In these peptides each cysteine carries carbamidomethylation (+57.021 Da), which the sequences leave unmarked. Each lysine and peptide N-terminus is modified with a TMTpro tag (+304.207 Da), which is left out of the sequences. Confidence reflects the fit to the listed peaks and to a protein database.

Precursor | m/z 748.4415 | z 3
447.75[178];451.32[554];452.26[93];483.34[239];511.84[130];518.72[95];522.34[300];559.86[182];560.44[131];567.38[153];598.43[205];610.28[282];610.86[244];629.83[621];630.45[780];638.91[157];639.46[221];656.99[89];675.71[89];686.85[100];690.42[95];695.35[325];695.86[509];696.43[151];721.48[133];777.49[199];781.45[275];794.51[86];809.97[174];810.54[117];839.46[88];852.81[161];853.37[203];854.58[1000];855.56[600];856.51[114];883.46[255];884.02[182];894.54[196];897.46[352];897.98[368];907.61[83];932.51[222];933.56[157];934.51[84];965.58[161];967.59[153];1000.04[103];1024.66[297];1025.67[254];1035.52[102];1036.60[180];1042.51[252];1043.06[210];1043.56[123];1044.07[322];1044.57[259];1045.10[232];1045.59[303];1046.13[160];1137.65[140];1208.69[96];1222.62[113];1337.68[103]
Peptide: AVTNIEWTGLPLATLLAR (very likely, 90%)
Mods: only the fixed ones
Formula: C97[13C]7H172N24[15N]2O28
Mass error: +0.7 ppm
Cleavages seen: 5 of 17
Protein match: Putative sulfite oxidase (KY5_4620c, A0A291QDJ4)
Residues: 99-116
Protein's organism: Streptomyces formicae
Observed mass: 2242.303 Da
Order taken from the database: A1-N4, I5-E6, W7-T8, P11-R18
Marked peaks: b9-H2O^2+ 629.83 | b9^2+ 638.91 | b4 690.42 | b10^2+ 695.86 | y14^2+ 777.49 | y8 854.58 | y8 isotope 855.56 | b6 932.51 | b6 isotope 933.56 | y9 967.59 | y10 1024.66

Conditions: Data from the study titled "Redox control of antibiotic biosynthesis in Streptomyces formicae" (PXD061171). The sample originates from Streptomyces formicae. Conditions of this sample: material: whole-cell biomass; medium: SFM agar; time: 5 days growth. Proteolysis was carried out with trypsin. Data were collected with CID fragmentation on Orbitrap Eclipse. Fragment tolerance: 0.5 m/z.